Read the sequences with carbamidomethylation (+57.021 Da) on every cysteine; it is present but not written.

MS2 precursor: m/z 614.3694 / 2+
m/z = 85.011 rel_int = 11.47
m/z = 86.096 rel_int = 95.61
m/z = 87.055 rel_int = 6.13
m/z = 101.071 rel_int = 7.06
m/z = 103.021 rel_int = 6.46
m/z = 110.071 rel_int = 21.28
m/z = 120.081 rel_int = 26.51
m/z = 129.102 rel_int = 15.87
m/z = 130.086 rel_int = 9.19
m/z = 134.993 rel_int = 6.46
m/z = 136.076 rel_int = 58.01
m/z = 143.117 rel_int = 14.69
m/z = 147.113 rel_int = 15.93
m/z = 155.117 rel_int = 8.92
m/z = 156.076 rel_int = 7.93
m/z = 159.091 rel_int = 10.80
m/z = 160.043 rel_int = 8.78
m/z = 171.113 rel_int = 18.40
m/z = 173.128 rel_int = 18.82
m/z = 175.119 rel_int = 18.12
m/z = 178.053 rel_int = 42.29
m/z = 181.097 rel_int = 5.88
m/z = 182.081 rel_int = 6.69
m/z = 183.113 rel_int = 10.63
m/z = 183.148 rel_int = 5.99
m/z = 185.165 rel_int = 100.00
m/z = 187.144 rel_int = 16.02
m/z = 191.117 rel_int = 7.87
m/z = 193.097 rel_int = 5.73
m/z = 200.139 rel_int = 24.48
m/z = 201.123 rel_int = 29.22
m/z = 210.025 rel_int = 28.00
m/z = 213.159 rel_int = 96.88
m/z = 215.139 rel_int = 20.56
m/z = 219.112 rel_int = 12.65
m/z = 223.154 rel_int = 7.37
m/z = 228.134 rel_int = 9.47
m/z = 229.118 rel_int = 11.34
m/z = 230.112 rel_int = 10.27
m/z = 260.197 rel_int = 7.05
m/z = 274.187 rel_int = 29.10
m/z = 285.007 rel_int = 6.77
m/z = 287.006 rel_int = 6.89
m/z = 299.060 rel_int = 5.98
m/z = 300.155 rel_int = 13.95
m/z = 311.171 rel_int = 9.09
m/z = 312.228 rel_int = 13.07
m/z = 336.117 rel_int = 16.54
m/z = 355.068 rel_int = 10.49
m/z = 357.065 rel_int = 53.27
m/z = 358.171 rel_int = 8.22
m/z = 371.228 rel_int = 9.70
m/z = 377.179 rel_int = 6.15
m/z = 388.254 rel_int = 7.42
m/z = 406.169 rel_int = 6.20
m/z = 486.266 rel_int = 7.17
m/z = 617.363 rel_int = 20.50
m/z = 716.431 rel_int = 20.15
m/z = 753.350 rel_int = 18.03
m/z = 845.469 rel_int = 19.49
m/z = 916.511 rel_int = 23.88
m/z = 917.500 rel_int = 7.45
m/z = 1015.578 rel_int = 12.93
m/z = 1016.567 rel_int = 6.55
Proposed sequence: VLVAEVTQQLK (0.99)
Chemical formula: C55H98N14O17; Mass error: +0.7 ppm; Explained intensity: 42%; Bonds covered: 8 of 10; Neutral mass: 1226.724 Da; Residues whose order the peaks leave open: V1-L2, T7-Q8
Fragment annotation: {"86.096": "imm L/I", "101.071": "imm Q", "129.102": "y1-H2O", "130.086": "y1-NH3", "147.113": "y1", "185.165": "a2", "213.159": "b2", "260.197": "y2", "300.155": "internal VAE", "312.228": "b3", "358.171": "internal TQQ", "371.228": "y3-NH3", "388.254": "y3", "617.363": "y5", "716.431": "y6", "845.469": "y7", "916.511": "y8", "1015.578": "y9"}

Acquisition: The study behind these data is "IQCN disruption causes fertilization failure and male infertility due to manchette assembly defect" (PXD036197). Sample from Mus musculus. Sample conditions: strain: C57BL/6J; material: testis; time: 8 weeks of age; extract: calmodulin immunoprecipitation eluate. The digest was prepared with trypsin. The instrument in this experiment was Q Exactive HF. Note that fragments of known charge are reported as if singly charged.